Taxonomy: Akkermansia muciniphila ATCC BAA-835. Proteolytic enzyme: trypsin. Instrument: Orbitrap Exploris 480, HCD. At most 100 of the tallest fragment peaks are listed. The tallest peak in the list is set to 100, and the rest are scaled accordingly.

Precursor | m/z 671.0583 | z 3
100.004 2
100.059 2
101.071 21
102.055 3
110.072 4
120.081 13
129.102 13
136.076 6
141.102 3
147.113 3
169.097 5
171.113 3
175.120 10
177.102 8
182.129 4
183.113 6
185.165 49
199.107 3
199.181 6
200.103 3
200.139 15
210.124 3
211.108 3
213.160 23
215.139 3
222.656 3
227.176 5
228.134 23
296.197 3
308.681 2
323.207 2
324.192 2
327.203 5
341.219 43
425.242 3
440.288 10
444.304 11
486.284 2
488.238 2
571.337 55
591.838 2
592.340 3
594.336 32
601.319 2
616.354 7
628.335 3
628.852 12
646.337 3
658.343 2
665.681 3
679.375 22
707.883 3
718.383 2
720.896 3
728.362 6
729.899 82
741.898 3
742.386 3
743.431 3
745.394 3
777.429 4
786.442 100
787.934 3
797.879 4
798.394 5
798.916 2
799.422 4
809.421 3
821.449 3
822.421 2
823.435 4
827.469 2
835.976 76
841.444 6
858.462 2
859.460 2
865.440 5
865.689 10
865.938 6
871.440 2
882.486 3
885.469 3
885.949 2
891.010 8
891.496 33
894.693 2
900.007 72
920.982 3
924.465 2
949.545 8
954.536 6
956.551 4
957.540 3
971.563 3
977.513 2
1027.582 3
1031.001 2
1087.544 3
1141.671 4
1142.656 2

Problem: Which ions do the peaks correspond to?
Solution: 175.120 is y1, 444.304 is y3, 222.656 is y3²⁺, 616.354 is y5, 308.681 is y5²⁺, 745.394 is y6, 971.563 is y8, 486.284 is y8²⁺, 1141.671 is y10, 571.337 is y10²⁺, 628.852 is y11²⁺, 679.375 is y12²⁺, 729.899 is y13²⁺, 786.442 is y14²⁺, 835.976 is y15²⁺, 900.007 is y16²⁺, 949.545 is y17²⁺, 213.160 is b2, 341.219 is b3, 440.288 is b4, 728.362 is y6-NH3, 841.444 is y7-NH3, 954.536 is y8-NH3, 720.896 is y13-H2O²⁺, 777.429 is y14-H2O²⁺, 827.469 is y15-NH3²⁺, 891.010 is y16-H2O²⁺, 891.496 is y16-NH3²⁺, 323.207 is b3-H2O, 324.192 is b3-NH3, 185.165 is a2, 171.113 is internal GI, 199.181 is internal IL-CO, 200.139 is internal VQ-CO, 215.139 is internal IT, 227.176 is internal IL, 228.134 is internal VQ, 327.203 is internal VQV, 101.071 is Q immonium, 102.055 is E immonium

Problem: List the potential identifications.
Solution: IVQVITTDGILIEGDLRR
Confidence in the match: 0.99